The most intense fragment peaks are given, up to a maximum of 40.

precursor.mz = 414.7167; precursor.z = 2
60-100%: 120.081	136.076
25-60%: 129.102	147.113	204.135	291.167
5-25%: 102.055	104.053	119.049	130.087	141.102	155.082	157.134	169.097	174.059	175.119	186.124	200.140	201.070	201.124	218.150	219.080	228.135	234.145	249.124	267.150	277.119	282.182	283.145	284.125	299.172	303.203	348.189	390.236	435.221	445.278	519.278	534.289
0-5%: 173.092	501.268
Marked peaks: 147.11 y1 +K; 234.15 y2 +S; 291.17 y3 +G; 348.19 y4 +G; 435.22 y5 +S; 534.29 y6 +V; 129.10 y1-H2O; 130.09 y1-NH3; 267.15 a2; 120.08 immonium F
Interpretation: FFVSGGSK - almost certain, 99%
Modifications: none; Monoisotopic mass: 827.4178 Da; Explained intensity: 44%; Bond coverage: 6 of 7; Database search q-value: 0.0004; Protein's organism: Fusobacterium nucleatum; Precursor neutral mass: 827.419 Da; Residues the ladder does not order: none

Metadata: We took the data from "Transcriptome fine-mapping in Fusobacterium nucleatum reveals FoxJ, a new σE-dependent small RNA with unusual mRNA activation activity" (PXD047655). The sample was sourced from Fusobacterium nucleatum subsp. nucleatum ATCC 23726. Proteolysis: trypsin. Acquisition details: instrument Orbitrap Fusion, fragmentation HCD.